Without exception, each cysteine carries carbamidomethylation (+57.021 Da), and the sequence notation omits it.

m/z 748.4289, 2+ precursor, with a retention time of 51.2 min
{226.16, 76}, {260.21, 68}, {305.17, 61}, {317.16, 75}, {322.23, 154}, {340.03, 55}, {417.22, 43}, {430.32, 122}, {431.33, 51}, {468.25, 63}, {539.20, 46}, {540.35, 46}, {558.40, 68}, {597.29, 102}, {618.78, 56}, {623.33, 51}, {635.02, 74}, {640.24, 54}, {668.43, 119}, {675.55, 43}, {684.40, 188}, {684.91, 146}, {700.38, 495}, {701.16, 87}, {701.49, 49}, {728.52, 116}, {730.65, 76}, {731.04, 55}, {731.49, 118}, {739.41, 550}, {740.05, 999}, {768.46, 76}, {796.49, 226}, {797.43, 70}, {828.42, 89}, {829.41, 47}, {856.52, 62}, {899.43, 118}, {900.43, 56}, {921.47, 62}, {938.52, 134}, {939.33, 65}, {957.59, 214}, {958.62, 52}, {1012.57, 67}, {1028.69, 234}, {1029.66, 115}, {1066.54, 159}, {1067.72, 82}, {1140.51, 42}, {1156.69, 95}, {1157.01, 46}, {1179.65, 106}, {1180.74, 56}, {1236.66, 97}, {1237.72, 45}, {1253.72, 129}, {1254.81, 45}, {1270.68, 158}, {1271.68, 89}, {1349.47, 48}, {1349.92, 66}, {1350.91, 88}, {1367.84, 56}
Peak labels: 739.41 prec-H2O 2+ | 1028.69 y10 | 957.59 y9 | 684.40 y13 2+ | 1066.54 b10 | 1270.68 y12 | 322.23 b3-H2O | 938.52 b9 | 1253.72 y12-NH3 | 430.32 y4 | 728.52 y7 | 1029.66 y10 iso1 | 1179.65 b11 | 1236.66 b12 | 1156.69 y11 | 1271.68 y12 iso1 | 1067.72 b10 iso1 | 768.46 b7 | 226.16 b2 | 317.16 y3 | 558.40 y5 | 260.21 y2 | 939.33 b9 iso1 | 468.25 b4 | 856.52 y8 | 921.47 b9-NH3 | 1180.74 b11 iso1 | 1367.84 y13 | 640.24 b6 | 958.62 y9 iso1 | 623.33 b6-NH3 | 539.20 b5 | 1237.72 b12 iso1 | 1254.81 y12-NH3 iso1
ID: KPNQATQGLQLGLK (very strong, 99%)
Modified residues: none
Precursor error: -5.7 ppm
Intensity explained: 51%
Cleavages seen: 11 of 13
Source protein: PDZ domain-containing protein (AB1Y20_020239, A0AB34JUI5)
Species: Prymnesium parvum
Order not fixed by the main ion series: G8-L9, L13-K14

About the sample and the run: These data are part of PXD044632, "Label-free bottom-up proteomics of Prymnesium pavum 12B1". The sample was taken from Prymnesium parvum. Recorded for this sample: strain: 12B1; material: lyophilized cell pellet; extract: tryptic peptides (urea/SDS lysate). Enzyme used for proteolysis: trypsin. MS instrument: Orbitrap Fusion | fragmentation: CID. Fragment m/z values are accurate only to about 0.5.